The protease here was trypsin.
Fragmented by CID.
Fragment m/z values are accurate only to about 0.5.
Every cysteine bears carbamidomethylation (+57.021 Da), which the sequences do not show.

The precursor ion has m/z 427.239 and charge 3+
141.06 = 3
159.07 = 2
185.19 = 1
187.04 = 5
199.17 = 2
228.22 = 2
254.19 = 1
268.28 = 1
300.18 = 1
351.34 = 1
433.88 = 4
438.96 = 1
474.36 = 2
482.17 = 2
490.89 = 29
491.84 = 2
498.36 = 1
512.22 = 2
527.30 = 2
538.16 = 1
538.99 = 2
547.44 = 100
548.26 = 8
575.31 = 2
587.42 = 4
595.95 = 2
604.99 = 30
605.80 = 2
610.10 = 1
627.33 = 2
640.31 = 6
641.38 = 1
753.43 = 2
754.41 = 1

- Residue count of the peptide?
  11 amino acid residues.

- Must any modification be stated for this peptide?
  No reportable modification.

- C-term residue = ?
  Lysine (K)

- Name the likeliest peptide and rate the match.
  ADINLLQDHLK (prob. 99%)

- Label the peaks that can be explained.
  y3^2 199.17
y4 512.22
y6 753.43
y8^2 490.89
y9^2 547.44
y10^2 604.99
b2 187.04
b5 527.30
y10-H2O^2 595.95
y6+i 754.41

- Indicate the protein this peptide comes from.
  Endonuclease MutS2 (mutS, Q6MNH7, Bdellovibrio bacteriovorus), residues 525 to 535.

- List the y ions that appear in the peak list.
  y3, y4, y6, y8, y9 and y10.

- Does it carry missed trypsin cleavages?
  No site was missed.

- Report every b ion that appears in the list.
  b2 and b5.